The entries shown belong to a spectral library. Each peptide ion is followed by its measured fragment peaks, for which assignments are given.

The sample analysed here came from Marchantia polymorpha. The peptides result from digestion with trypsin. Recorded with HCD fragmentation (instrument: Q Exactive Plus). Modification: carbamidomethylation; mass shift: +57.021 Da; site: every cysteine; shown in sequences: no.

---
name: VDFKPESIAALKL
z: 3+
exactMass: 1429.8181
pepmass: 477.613
mz: [120.081,129.102,136.075,143.081,143.118,147.112,157.133,167.055,169.097,173.128,187.107,215.102,227.102,233.164,235.107,239.094,242.185,256.165,260.196,276.169,296.103,314.133,362.172,370.122,373.280,409.848,444.316,454.303,471.286,515.354,535.333,569.290,666.379,682.378,695.442,785.385,803.391,810.472,941.565,1072.555]
intensity: [10,100,3,2,3,3,2,2,8,3,10,10,3,3,3,3,8,3,17,7,2,3,3,4,5,3,5,2,3,13,3,5,4,3,2,4,9,4,21,3]
assignment: ["Imm-F",null,null,null,null,null,null,null,null,null,"a2","b2",null,null,null,null,"y2-H2O","IAA internal","y2",null,null,"PES internal","b3",null,"y3",null,"y4",null,"y9++","y5","y10++","PESIAA internal","y12++",null,null,"b7-H2O","b7",null,"y9",null]
Match probability: 99%

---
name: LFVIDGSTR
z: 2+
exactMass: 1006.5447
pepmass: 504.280
mz: [101.071,102.055,110.071,116.070,120.081,129.102,130.086,136.075,147.112,175.118,185.164,207.111,209.103,212.102,219.148,221.127,233.164,247.143,261.159,274.186,299.060,300.061,315.201,360.227,420.219,446.241,517.284,535.245,600.811,601.309,609.309,641.316,648.329,701.390,747.396,756.369,774.404,799.464,894.466,936.496]
intensity: [4,4,7,4,87,13,5,12,10,15,14,5,10,4,8,5,93,5,90,4,7,9,21,12,48,6,4,50,4,7,6,6,77,5,100,6,4,10,18,4]
assignment: [null,null,null,null,"Imm-F",null,null,null,null,"y1",null,null,null,null,"FV-CO internal",null,"a2","FV internal","b2",null,null,null,null,"b3","y4",null,null,"y5",null,null,null,null,"y6",null,"y7",null,null,null,"y8",null]
Match probability: 99%